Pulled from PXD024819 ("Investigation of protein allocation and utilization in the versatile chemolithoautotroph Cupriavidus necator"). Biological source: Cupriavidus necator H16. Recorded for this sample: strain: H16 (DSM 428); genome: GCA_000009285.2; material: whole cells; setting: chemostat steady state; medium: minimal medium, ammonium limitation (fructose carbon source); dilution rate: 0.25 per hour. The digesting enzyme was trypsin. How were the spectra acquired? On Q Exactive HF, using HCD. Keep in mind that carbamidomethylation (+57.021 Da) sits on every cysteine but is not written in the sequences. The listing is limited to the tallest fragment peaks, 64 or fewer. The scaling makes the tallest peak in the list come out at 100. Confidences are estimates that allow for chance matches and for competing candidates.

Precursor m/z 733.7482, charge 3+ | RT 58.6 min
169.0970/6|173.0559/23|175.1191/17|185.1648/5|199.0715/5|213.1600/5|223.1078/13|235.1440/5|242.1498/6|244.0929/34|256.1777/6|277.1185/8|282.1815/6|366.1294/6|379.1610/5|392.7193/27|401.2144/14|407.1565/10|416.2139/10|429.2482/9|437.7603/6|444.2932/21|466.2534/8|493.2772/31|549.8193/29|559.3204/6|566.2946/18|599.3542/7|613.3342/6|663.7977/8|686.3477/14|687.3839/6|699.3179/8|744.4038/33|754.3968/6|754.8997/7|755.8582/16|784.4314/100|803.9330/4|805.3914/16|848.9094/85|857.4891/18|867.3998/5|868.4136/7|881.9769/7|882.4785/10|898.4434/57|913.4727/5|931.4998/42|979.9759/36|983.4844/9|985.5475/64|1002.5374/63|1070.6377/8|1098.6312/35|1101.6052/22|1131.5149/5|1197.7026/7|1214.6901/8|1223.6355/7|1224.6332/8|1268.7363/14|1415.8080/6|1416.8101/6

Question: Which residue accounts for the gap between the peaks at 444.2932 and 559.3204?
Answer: Peak-to-peak difference 115.0272; matches aspartate (D), residue mass 115.0269.

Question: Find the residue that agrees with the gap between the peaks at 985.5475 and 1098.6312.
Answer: The residue matching the gap of 113.0837 is leucine or isoleucine (L/I), residue mass 113.0841.

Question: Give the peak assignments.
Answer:
- y7, 784.4314
- b8, 985.5475
- y9, 1002.5374
- y8, 931.4998
- b9, 1098.6312
- b6, 744.4038
- b8 2+, 493.2772
- b9 2+, 549.8193
- y7 2+, 392.7193
- y10, 1101.6052
- y4, 444.2932
- b7, 857.4891
- y1, 175.1191
- b11, 1268.7363
- b7 2+, 429.2482
- a9, 1070.6377
- y11, 1214.6901
- y8 2+, 466.2534
- b10, 1197.7026
- b10 2+, 599.3542
- y6, 687.3839
- int LQ, 242.1498
- b2, 256.1777
- y5, 559.3204
- b12 isotope, 1416.8101
- b12, 1415.8080
- int LV-CO, 185.1648
- int LV, 213.1600

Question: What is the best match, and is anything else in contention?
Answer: VRPYLDLQLVAFPQDGVLR (0.99)
Likely co-fragmented peptide: DGAYVSVIAGMRDWDEYVR (3+), giving b2 173.0559, b3 244.0929, b4 407.1565, y4 566.2946, y6 867.3998